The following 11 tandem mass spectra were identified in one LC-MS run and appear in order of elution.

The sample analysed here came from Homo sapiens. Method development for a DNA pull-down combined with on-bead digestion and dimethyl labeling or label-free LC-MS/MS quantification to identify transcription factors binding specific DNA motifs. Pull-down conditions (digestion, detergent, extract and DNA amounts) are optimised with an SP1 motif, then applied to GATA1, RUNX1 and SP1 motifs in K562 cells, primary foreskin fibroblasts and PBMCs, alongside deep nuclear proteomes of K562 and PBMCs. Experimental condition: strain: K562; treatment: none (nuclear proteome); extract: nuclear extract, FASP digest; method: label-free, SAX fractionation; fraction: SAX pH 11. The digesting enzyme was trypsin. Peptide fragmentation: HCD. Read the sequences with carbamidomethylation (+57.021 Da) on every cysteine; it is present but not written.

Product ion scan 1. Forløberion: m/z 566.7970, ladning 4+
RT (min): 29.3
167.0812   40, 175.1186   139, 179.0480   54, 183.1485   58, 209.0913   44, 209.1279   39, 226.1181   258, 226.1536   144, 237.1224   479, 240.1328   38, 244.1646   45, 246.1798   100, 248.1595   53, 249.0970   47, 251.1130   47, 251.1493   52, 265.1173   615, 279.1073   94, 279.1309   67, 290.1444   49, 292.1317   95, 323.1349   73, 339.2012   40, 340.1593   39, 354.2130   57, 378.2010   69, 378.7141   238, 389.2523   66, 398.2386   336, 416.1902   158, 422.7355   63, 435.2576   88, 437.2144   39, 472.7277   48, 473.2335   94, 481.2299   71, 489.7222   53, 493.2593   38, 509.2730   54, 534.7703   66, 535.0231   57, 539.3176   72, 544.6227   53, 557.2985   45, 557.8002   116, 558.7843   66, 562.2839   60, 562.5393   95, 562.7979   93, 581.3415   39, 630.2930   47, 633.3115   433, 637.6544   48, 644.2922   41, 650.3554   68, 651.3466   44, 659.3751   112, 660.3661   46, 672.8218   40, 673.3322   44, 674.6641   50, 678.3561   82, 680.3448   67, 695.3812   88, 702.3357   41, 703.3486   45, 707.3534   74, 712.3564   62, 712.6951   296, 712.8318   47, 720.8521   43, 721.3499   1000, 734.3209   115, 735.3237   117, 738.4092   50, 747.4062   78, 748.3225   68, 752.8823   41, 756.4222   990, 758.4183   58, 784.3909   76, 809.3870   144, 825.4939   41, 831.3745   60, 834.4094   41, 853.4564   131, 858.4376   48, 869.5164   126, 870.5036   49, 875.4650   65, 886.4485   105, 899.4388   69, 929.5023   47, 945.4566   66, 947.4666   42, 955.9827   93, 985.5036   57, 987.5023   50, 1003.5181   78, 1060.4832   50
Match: KPQLNNKPQRPSQN(deam)GCQIR
How sure: highly likely
Lower-ranked matches: KPQLNNKPQRPSQ(deam)NGCQIR - less likely
The fragments leave the site open.
PTMs: deamidation on N14
Identified fragments (top candidate):
  175.1186 y1+
  633.3115 y5+
  1060.4832 y9+
  672.8218 y11++
  721.3499 y12++
  481.2299 y12+++
  899.4388 y15++
  955.9827 y16++
  637.6544 y16+++
  680.3448 y17+++
  712.6951 y18+++
  534.7703 y18++++
  226.1536 b2+
  354.2130 b3+
  581.3415 b5+
  695.3812 b6+
  544.6227 b14+++
  712.8318 y12-NH3++
  947.4666 y16-NH3++
  209.1279 b2-NH3+
  678.3561 b6-NH3+
  562.5393 prec-NH3++++
  339.2012 PQL internal
  535.0231 y18++++ iso1

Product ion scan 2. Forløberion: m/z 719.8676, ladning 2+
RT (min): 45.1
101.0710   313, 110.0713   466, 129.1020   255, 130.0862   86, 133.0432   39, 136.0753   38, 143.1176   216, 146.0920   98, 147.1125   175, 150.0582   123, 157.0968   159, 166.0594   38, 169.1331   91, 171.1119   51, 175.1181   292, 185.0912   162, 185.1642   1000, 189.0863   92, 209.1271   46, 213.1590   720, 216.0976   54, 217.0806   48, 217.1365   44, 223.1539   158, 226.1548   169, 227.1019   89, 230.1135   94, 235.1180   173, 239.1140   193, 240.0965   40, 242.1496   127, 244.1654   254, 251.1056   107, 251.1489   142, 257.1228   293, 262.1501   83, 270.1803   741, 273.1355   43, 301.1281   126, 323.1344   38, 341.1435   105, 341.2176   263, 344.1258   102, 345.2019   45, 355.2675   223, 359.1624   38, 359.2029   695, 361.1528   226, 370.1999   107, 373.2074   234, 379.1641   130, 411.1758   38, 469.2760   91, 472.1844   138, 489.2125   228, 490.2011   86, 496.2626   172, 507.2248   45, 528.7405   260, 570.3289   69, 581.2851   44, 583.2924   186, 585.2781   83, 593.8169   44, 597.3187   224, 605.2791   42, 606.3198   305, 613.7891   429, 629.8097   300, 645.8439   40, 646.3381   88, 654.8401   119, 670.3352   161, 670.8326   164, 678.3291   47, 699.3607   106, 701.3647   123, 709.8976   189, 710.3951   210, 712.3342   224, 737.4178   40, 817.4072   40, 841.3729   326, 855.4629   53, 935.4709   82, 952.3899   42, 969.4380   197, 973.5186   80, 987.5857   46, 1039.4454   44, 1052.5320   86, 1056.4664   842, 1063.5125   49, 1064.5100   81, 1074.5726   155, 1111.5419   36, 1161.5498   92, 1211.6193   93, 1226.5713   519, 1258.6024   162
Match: VIGISQEESHPSR
How sure: almost certain
Lower-ranked matches: -
PTMs: none
Identified fragments:
  175.1181 y1+
  262.1501 y2+
  359.2029 y3+
  496.2626 y4+
  583.2924 y5+
  712.3342 y6+
  841.3729 y7+
  969.4380 y8+
  1056.4664 y9+
  528.7405 y9++
  585.2781 y10++
  1226.5713 y11+
  613.7891 y11++
  670.3352 y12++
  213.1590 b2+
  270.1803 b3+
  1039.4454 y9-NH3+
  605.2791 y11-NH3++
  185.1642 a2+
  143.1176 IG-CO internal
  157.0968 PS-CO internal
  171.1119 IG internal
  185.0912 PS internal
  189.0863 ES-CO internal
  216.0976 SQ internal
  217.0806 ES internal
  235.1180 HP internal
  101.0710 imm Q
  110.0713 imm H
  670.8326 y12++ iso1

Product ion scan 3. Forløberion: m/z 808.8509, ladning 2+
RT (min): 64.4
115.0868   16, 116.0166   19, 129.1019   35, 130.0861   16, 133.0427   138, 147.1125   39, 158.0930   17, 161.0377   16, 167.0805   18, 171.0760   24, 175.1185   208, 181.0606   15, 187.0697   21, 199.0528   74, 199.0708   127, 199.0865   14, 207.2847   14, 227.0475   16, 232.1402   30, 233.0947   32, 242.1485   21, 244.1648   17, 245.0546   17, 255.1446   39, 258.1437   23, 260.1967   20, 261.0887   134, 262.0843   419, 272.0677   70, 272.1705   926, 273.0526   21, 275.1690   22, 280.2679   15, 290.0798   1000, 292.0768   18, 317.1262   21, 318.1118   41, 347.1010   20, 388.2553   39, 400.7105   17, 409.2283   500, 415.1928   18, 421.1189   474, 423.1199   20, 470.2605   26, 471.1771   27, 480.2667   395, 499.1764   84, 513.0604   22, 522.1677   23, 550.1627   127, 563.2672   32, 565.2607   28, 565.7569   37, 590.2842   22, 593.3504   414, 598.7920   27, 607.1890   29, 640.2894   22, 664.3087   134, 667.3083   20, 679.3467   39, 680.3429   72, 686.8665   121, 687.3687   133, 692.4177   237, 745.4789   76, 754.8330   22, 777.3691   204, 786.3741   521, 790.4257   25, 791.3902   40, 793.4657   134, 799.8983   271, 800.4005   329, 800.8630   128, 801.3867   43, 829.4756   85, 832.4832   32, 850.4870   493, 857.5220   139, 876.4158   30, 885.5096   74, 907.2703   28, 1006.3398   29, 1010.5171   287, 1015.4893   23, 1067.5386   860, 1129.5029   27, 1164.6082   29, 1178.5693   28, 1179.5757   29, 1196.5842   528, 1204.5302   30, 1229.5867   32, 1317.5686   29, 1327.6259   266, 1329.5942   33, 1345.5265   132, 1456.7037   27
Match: CEMEGCGTVLAHPR
How sure: almost certain
Lower-ranked matches: -
PTMs: only the fixed ones
Identified fragments:
  175.1185 y1+
  272.1705 y2+
  409.2283 y3+
  480.2667 y4+
  593.3504 y5+
  692.4177 y6+
  793.4657 y7+
  850.4870 y8+
  1010.5171 y9+
  1067.5386 y10+
  1196.5842 y11+
  598.7920 y11++
  1327.6259 y12+
  664.3087 y12++
  290.0798 b2+
  421.1189 b3+
  550.1627 b4+
  607.1890 b5+
  1345.5265 b12+
  158.0930 y1-NH3+
  255.1446 y2-NH3+
  832.4832 y8-H2O+
  1178.5693 y11-H2O+
  590.2842 y11-NH3++
  272.0677 b2-H2O+
  907.2703 b8-H2O+
  1006.3398 b9-H2O+
  133.0427 a1+
  262.0843 a2+
  522.1677 a4+
  187.0697 EG internal
  233.0947 EM-CO internal
  258.1437 GTV internal
  261.0887 EM internal
  318.1118 MEG internal
  347.1010 EGC internal
  1179.5757 y11-H2O+ iso1

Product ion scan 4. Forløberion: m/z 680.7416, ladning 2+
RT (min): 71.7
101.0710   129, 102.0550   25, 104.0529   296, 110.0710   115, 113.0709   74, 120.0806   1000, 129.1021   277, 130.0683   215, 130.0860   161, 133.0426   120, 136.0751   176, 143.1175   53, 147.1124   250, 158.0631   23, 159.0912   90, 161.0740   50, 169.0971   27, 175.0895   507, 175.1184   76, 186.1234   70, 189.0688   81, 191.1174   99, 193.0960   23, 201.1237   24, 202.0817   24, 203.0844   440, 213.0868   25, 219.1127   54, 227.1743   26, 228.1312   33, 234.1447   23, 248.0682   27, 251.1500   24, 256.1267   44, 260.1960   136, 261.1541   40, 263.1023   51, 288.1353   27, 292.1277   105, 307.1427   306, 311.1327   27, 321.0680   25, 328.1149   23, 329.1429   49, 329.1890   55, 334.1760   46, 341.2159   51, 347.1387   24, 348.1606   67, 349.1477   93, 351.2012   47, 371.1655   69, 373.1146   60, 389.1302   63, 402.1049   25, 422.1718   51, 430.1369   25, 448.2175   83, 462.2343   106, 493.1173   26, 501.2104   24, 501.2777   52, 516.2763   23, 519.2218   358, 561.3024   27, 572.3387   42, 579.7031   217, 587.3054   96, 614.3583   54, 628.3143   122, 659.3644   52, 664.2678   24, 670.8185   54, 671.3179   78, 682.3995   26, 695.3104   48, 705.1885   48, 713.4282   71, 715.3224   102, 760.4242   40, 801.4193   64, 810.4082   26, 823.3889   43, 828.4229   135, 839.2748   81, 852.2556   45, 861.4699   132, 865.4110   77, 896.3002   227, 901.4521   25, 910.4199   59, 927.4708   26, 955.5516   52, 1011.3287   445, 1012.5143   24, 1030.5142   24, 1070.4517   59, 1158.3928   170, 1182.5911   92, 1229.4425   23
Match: MAFN(deam)GCCPDCK
How sure: almost certain
Lower-ranked matches: -
PTMs: deamidation on N4
Identified fragments:
  147.1124 y1+
  307.1427 y2+
  422.1718 y3+
  519.2218 y4+
  839.2748 y6+
  896.3002 y7+
  1011.3287 y8+
  1158.3928 y9+
  579.7031 y9++
  1229.4425 y10+
  203.0844 b2+
  129.1021 y1-H2O+
  130.0860 y1-NH3+
  501.2104 y4-H2O+
  175.0895 a2+
  191.1174 AF-CO internal
  213.0868 PD internal
  219.1127 AF internal
  263.1023 FN(deam) internal
  321.0680 CC internal
  373.1146 CPD internal
  493.1173 N(deam)GCC internal
  104.0529 imm M
  120.0806 imm F
  133.0426 imm C(cam)

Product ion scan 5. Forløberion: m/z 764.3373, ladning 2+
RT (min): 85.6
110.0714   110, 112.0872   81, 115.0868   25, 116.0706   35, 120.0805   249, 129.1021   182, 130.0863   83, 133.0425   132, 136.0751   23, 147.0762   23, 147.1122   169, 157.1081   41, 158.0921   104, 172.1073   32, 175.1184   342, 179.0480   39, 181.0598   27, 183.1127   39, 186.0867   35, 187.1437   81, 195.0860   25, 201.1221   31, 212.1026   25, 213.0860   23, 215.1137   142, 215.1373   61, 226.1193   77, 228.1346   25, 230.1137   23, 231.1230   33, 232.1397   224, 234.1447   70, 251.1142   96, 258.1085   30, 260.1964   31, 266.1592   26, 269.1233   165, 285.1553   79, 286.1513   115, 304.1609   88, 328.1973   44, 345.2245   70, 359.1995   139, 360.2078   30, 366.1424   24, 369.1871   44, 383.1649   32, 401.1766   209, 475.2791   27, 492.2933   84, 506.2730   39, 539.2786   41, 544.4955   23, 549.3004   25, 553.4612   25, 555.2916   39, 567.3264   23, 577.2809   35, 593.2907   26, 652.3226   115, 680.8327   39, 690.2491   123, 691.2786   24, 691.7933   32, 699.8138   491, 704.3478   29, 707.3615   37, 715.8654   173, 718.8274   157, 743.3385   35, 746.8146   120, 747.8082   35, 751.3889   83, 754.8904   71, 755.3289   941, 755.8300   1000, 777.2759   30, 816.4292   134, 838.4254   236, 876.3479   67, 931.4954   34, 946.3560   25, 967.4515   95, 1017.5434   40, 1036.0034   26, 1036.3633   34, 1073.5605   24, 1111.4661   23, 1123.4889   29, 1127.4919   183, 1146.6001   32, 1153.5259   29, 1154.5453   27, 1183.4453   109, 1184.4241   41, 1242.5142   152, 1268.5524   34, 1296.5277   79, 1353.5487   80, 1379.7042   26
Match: ERDCESVCFIGR
How sure: almost certain
Lower-ranked matches: -
PTMs: only the fixed ones
Identified fragments:
  175.1184 y1+
  232.1397 y2+
  345.2245 y3+
  492.2933 y4+
  652.3226 y5+
  751.3889 y6+
  838.4254 y7+
  1127.4919 y9+
  1242.5142 y10+
  699.8138 y11++
  286.1513 b2+
  401.1766 b3+
  690.2491 b5+
  777.2759 b6+
  876.3479 b7+
  1183.4453 b9+
  1296.5277 b10+
  1353.5487 b11+
  157.1081 y1-H2O+
  158.0921 y1-NH3+
  215.1137 y2-NH3+
  328.1973 y3-NH3+
  269.1233 b2-NH3+
  383.1649 b3-H2O+
  755.3289 prec-H2O++
  755.8300 prec-NH3++
  112.0872 imm R-NH3
  120.0805 imm F
  133.0425 imm C(cam)

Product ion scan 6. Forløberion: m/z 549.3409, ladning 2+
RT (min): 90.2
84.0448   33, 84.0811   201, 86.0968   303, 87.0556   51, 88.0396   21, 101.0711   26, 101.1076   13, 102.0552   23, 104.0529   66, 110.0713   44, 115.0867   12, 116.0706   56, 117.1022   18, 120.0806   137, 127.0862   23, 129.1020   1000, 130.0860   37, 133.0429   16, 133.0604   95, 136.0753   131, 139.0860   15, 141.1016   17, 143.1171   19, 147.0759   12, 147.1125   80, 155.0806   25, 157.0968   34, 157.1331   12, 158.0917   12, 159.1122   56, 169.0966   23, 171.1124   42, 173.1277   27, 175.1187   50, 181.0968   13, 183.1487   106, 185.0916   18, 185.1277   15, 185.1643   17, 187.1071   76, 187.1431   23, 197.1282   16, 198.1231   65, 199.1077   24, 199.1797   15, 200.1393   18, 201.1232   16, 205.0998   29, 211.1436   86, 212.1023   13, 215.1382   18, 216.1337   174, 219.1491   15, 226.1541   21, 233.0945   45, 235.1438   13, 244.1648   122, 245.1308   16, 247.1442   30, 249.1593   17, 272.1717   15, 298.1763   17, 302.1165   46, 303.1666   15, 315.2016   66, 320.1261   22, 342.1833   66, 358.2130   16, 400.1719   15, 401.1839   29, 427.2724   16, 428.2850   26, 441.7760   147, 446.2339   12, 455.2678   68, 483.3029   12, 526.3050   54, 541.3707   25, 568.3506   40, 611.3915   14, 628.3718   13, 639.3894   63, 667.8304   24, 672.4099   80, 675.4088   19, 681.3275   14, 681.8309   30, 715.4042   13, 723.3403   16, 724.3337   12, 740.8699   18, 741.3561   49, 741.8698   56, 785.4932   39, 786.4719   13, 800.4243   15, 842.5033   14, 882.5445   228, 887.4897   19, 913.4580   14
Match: SKPLMLIAPK
How sure: almost certain
Lower-ranked matches: -
PTMs: none
Identified fragments:
  147.1125 y1+
  244.1648 y2+
  315.2016 y3+
  428.2850 y4+
  541.3707 y5+
  672.4099 y6+
  785.4932 y7+
  882.5445 y8+
  441.7760 y8++
  216.1337 b2+
  129.1020 y1-H2O+
  130.0860 y1-NH3+
  226.1541 y2-H2O+
  298.1763 y3-NH3+
  198.1231 b2-H2O+
  199.1077 b2-NH3+
  342.1833 PLM internal
  358.2130 LML internal
  455.2678 PLML internal
  568.3506 PLMLI internal
  639.3894 PLMLIA internal
  84.0811 imm K-NH3
  86.0968 imm L/I
  101.1076 imm K
  104.0529 imm M

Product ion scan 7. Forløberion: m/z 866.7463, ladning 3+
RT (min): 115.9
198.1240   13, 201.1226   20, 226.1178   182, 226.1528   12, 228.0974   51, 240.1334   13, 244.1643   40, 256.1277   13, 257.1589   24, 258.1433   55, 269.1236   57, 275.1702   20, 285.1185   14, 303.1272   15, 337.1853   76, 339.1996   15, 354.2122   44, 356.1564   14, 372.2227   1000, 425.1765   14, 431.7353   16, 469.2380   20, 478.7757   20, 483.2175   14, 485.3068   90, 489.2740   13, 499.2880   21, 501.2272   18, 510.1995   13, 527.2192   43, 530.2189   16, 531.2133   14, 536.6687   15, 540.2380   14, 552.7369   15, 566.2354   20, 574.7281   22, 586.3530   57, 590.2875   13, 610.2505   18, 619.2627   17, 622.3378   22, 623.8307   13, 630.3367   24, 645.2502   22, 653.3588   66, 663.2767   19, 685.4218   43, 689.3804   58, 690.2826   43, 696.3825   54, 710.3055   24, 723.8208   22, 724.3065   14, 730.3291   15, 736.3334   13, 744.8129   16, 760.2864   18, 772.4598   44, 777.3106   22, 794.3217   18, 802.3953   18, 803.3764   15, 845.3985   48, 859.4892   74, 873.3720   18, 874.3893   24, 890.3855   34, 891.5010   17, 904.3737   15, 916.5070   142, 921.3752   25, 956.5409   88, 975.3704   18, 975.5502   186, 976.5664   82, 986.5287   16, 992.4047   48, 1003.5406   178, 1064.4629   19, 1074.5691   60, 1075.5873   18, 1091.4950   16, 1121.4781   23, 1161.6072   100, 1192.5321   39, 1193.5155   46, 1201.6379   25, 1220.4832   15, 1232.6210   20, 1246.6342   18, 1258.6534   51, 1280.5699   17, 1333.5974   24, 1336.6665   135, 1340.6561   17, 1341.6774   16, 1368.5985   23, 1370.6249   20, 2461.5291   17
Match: LSPGNSGNYSSGASSASASGSSVTIPQK
How sure: almost certain
Lower-ranked matches: -
PTMs: none
Identified fragments:
  275.1702 y2+
  372.2227 y3+
  485.3068 y4+
  586.3530 y5+
  685.4218 y6+
  772.4598 y7+
  859.4892 y8+
  916.5070 y9+
  1003.5406 y10+
  1074.5691 y11+
  1161.6072 y12+
  201.1226 b2+
  469.2380 b5+
  1064.4629 b11+
  1121.4781 b12+
  257.1589 y2-H2O+
  258.1433 y2-NH3+
  354.2122 y3-H2O+
  802.3953 y18-H2O++
  337.1853 b4-H2O+
  710.3055 b8-NH3+
  873.3720 b9-NH3+
  198.1240 PQ-CO internal
  226.1178 PQ internal
  269.1236 PGN internal
  303.1272 SSGA internal
  339.1996 IPQ internal
  356.1564 SPGN internal
  527.2192 PGNSGN internal

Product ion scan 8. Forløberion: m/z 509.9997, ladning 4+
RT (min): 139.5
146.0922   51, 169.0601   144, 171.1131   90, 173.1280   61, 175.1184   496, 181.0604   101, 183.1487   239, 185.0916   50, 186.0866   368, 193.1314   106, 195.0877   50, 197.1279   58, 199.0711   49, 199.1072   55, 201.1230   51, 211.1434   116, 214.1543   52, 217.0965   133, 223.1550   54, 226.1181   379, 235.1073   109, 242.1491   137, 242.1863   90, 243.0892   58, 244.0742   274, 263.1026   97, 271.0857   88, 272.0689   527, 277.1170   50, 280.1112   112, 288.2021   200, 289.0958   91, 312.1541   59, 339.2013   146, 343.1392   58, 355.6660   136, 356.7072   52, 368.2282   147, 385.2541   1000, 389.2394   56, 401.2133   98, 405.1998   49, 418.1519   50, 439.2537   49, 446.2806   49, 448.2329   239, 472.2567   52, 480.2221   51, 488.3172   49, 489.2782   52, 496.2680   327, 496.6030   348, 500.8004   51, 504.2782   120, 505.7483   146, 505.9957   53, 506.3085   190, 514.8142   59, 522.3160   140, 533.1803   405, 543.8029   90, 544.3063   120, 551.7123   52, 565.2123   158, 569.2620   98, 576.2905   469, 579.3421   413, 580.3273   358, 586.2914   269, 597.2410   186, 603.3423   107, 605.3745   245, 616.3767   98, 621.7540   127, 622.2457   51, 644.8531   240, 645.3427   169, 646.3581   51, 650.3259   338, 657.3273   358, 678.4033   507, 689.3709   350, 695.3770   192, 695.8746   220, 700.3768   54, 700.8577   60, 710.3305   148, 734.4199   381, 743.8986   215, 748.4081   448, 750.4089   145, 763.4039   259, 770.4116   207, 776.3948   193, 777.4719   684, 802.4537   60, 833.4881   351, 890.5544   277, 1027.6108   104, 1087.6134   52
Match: QCFDPTCTHIVVGHPLR
How sure: almost certain
Lower-ranked matches: -
PTMs: only the fixed ones
Identified fragments:
  175.1184 y1+
  288.2021 y2+
  385.2541 y3+
  193.1314 y3++
  522.3160 y4+
  678.4033 y6+
  777.4719 y7+
  389.2394 y7++
  890.5544 y8+
  1027.6108 y9+
  644.8531 y11++
  695.3770 y12++
  743.8986 y13++
  496.2680 y13+++
  401.2133 y14++++
  289.0958 b2+
  368.2282 y3-NH3+
  271.0857 b2-H2O+
  272.0689 b2-NH3+
  418.1519 b3-H2O+
  533.1803 b4-H2O+
  565.2123 b9-H2O++
  621.7540 b10-H2O++
  622.2457 b10-NH3++
  597.2410 PTCTH internal
  710.3305 PTCTHI internal
  496.6030 y13+++ iso1
  695.8746 y12++ iso1

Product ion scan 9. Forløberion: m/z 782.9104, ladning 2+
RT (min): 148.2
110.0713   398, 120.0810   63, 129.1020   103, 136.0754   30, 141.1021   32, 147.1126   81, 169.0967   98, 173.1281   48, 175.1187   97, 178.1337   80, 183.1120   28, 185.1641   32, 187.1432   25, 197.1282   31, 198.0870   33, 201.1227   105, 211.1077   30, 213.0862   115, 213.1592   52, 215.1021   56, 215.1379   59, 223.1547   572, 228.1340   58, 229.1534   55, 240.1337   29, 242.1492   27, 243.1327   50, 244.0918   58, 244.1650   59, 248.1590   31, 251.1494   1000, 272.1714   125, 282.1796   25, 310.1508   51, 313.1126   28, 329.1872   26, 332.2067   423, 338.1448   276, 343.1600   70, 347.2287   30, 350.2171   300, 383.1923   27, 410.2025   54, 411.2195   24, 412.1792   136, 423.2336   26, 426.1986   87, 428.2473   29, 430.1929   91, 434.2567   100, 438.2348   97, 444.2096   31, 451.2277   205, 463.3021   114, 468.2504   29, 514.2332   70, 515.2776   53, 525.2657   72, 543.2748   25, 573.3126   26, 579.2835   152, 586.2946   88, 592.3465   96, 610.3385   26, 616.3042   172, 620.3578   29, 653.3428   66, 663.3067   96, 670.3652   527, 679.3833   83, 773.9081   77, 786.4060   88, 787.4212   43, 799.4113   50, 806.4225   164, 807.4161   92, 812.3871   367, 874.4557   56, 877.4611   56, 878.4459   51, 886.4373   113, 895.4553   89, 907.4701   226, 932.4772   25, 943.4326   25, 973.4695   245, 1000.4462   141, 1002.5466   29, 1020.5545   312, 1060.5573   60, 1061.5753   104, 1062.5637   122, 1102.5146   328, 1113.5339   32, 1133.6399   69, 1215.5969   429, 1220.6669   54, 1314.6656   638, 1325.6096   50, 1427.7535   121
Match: HLVLESSEPPFGPR
How sure: almost certain
Lower-ranked matches: -
PTMs: none
Identified fragments:
  175.1187 y1+
  272.1714 y2+
  573.3126 y5+
  670.3652 y6+
  799.4113 y7+
  886.4373 y8+
  973.4695 y9+
  1102.5146 y10+
  1215.5969 y11+
  1314.6656 y12+
  1427.7535 y13+
  251.1494 b2+
  350.2171 b3+
  463.3021 b4+
  592.3465 b5+
  679.3833 b6+
  895.4553 b8+
  653.3428 y6-NH3+
  332.2067 b3-H2O+
  223.1547 a2+
  773.9081 prec-H2O++
  185.1641 LV-CO internal
  213.1592 LV internal
  215.1379 LE-CO internal
  243.1327 LE internal
  110.0713 imm H
  120.0810 imm F

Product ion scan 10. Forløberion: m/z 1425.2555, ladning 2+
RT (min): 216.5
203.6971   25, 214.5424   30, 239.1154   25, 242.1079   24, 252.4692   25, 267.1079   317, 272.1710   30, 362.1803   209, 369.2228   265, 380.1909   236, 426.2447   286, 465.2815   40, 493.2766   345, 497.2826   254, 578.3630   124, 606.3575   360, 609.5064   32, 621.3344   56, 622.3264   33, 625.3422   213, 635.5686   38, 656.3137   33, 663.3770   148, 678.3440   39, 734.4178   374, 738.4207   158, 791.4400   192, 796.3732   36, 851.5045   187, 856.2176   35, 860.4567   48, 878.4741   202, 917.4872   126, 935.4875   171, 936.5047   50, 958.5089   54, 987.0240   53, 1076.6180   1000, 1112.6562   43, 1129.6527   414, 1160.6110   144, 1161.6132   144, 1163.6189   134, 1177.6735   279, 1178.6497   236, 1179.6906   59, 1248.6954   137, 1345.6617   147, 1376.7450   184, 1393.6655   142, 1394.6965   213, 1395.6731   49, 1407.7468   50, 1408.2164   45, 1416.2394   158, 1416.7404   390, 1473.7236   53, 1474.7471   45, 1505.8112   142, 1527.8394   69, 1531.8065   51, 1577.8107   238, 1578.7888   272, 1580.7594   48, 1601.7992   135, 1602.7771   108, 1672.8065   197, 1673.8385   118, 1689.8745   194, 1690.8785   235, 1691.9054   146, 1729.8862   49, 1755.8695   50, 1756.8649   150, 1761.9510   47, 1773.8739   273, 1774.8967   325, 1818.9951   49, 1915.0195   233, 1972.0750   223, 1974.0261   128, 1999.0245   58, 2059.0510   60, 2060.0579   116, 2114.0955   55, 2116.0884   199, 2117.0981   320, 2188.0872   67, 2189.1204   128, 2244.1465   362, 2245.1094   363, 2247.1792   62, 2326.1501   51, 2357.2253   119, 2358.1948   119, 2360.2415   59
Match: HELLLGAGSGPGAGQQQATPGALLQAGPPR
How sure: almost certain
Lower-ranked matches: -
PTMs: none
Identified fragments:
  272.1710 y2+
  369.2228 y3+
  426.2447 y4+
  497.2826 y5+
  625.3422 y6+
  738.4207 y7+
  851.5045 y8+
  1076.6180 y11+
  1177.6735 y12+
  1248.6954 y13+
  1376.7450 y14+
  1689.8745 y17+
  1915.0195 y20+
  1972.0750 y21+
  2059.0510 y22+
  2116.0884 y23+
  2244.1465 y25+
  2357.2253 y26+
  267.1079 b2+
  380.1909 b3+
  493.2766 b4+
  606.3575 b5+
  663.3770 b6+
  734.4178 b7+
  791.4400 b8+
  878.4741 b9+
  935.4875 b10+
  1160.6110 b13+
  1345.6617 b15+
  1473.7236 b16+
  1601.7992 b17+
  1773.8739 b19+
  1999.0245 b22+
  362.1803 b3-H2O+
  860.4567 b9-H2O+
  917.4872 b10-H2O+
  1755.8695 b19-H2O+
  1756.8649 b19-NH3+
  239.1154 a2+
  465.2815 a4+
  578.3630 a5+
  1416.2394 prec-H2O++
  1416.7404 prec-NH3++
  1161.6132 b13+ iso1
  1690.8785 y17+ iso1
  2060.0579 y22+ iso1
  2117.0981 y23+ iso1

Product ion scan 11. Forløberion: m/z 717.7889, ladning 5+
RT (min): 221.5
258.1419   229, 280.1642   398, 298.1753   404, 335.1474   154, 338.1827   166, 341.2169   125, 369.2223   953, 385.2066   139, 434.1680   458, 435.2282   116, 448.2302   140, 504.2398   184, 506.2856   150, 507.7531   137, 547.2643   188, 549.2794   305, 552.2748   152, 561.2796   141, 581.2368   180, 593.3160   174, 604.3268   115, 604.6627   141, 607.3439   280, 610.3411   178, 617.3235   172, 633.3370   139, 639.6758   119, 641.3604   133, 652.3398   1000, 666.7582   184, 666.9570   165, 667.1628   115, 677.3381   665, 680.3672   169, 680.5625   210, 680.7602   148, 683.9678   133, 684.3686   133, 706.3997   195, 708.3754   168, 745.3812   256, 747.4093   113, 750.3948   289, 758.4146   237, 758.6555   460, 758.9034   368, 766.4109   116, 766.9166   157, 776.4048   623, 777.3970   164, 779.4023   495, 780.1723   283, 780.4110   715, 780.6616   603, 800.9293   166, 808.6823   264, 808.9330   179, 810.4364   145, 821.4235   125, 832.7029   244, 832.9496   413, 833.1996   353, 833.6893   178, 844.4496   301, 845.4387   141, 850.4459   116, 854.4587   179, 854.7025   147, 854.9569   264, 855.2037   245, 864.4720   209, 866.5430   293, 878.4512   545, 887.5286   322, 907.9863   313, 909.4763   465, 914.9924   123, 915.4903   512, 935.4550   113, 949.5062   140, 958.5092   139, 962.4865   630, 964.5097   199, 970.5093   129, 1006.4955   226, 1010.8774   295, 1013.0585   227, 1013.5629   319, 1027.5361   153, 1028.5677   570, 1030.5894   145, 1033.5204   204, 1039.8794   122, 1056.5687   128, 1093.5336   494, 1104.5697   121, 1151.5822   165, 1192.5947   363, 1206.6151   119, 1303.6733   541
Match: VASPLSPTSLTHTSRPPAALTPVPLSQGDLSHPPR
How sure: highly likely
Lower-ranked matches: -
PTMs: none
Identified fragments:
  369.2223 y3+
  506.2856 y4+
  593.3160 y5+
  706.3997 y6+
  821.4235 y7+
  878.4512 y8+
  1006.4955 y9+
  1093.5336 y10+
  547.2643 y10++
  1206.6151 y11+
  1303.6733 y12+
  652.3398 y12++
  435.2282 y12+++
  750.3948 y14++
  800.9293 y15++
  844.4496 y24+++
  1010.8774 y29+++
  1039.8794 y30+++
  258.1419 b3+
  280.1642 SPL-H2O internal
  298.1753 SPL internal
  338.1827 LSH internal
  385.2066 SPLS internal